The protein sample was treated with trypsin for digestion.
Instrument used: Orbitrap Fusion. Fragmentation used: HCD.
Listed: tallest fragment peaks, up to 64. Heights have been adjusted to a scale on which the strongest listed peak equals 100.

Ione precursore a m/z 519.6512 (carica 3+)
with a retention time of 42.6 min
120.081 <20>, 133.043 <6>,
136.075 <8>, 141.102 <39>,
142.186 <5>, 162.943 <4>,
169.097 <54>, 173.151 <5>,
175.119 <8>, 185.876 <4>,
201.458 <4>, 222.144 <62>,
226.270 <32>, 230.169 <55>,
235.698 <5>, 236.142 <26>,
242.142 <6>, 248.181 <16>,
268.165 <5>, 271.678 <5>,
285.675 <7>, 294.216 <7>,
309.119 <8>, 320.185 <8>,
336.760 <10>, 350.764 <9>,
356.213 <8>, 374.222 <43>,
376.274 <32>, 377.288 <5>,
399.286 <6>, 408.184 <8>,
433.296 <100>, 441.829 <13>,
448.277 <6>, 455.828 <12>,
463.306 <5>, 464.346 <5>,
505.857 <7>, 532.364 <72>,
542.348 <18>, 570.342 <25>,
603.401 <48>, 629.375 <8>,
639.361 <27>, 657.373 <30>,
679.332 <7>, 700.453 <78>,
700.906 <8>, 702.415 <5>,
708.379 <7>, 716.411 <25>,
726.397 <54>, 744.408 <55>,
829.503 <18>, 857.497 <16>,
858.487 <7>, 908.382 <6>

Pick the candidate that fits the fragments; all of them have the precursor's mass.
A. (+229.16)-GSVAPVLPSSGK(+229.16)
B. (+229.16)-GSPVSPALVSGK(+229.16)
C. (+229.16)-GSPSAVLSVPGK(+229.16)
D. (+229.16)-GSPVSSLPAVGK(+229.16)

Option D. Compare the matched b and y ions: 3 for A, 5 for B, 3 for C and 10 for D.

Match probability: 0.99
Annotated peaks: internal PA-CO 141.10, internal PA 169.10, tag ion 230.17, internal PAV 268.17, b_2-H2O 356.21, b_2 374.22, y_1 376.27, y_2 433.30, y_3 532.36, a_4 542.35, b_4 570.34, y_4 603.40, b_5-H2O 639.36, b_5 657.37, y_5 700.45, a_6 716.41, b_6-H2O 726.40, b_6 744.41, b_7 857.50